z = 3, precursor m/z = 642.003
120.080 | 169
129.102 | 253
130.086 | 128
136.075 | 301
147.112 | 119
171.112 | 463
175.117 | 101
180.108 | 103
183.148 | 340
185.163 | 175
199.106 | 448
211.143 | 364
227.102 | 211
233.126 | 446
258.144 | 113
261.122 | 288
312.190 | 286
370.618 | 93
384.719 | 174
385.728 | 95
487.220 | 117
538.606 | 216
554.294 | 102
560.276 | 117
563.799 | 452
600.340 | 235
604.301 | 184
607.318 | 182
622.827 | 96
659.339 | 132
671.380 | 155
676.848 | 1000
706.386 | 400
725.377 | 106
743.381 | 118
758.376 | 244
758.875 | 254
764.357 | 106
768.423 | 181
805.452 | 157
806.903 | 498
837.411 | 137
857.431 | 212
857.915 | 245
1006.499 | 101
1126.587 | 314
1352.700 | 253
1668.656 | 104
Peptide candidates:
#1 LPTPYPEPSHVVAFNQK, probability 0.99
Modifications: none; Monoisotopic mass: 1922.9890 Da; Explained intensity: 75%; Bond coverage: 9 of 16; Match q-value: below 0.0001; From protein: Anaphase-promoting complex subunit 4-like WD40 domain-containing protein (swd-2.1, Q18404)
Interpreted peaks: y1 at 147.11, y5 at 607.32, y6 at 706.39, y7 at 805.45, y10 at 1126.59, y10++ at 563.80, y12 at 1352.70, y12++ at 676.85, y13++ at 758.38, y14++ at 806.90, y15++ at 857.43, b2 at 211.14, b3 at 312.19, b10++ at 560.28, b12++ at 659.34, y1-H2O at 129.10, y1-NH3 at 130.09, y2-NH3 at 258.14, b5-H2O at 554.29, a2 at 183.15, internal-VA at 171.11, internal-PT at 199.11, internal-PE at 227.10, internal-PY-CO at 233.13, internal-PY at 261.12, internal-PYPE at 487.22, Imm-F at 120.08, Imm-Y at 136.08, y13++ isotope at 758.88

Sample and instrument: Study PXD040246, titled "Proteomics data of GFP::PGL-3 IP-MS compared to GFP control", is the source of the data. organism=Caenorhabditis elegans. Digestion enzyme: trypsin. The instrument in this experiment was Orbitrap Exploris 480; ions were fragmented by HCD.